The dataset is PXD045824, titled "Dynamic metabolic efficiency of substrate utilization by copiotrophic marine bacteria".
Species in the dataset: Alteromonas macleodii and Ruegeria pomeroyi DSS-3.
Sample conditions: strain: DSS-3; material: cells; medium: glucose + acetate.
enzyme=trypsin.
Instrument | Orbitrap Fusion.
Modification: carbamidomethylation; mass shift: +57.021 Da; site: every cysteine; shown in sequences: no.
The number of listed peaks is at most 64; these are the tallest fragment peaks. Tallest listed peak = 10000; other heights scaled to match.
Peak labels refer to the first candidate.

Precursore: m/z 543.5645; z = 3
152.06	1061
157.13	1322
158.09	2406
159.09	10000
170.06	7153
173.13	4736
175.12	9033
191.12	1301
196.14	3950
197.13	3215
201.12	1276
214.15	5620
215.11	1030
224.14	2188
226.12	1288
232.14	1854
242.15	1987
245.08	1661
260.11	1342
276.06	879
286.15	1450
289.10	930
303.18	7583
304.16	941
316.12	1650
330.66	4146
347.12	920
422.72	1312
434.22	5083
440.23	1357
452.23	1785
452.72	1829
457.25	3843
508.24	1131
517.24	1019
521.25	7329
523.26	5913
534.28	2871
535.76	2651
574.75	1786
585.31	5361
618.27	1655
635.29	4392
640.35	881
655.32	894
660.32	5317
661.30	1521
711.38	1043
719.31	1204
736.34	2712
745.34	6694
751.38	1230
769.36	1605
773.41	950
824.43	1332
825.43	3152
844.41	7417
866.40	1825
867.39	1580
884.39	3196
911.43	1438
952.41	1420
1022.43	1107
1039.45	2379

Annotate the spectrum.
y1 +R 175.12, y2 +G 232.14, y3 +A 303.18, y4 +M 434.22, y5 +S 521.25, y6 +N 635.29, y7 +T 736.34, y9 +SE 952.41, y10 +S 1039.45, b2 +WC 347.12, y1-17 158.09, y2-17 215.11, y3-17 286.15, y6-17 618.27, y7-17 719.31, y10-17 1022.43, internal-MAG 260.11, Imm-W 159.09

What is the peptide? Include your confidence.
WCDKSSETNSMAGR [secure]

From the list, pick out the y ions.
y1, y2, y3, y4, y5, y6, y7, y9 and y10.

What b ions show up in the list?
b2.

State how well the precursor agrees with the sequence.
Using the theoretical m/z of 543.5646, one obtains an error of -0.1 ppm.

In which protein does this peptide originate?
Oligopeptide/dipeptide ABC transporter, periplasmic substrate-binding protein (SPO1659, Q5LSV7, Ruegeria pomeroyi), residues 207 to 220.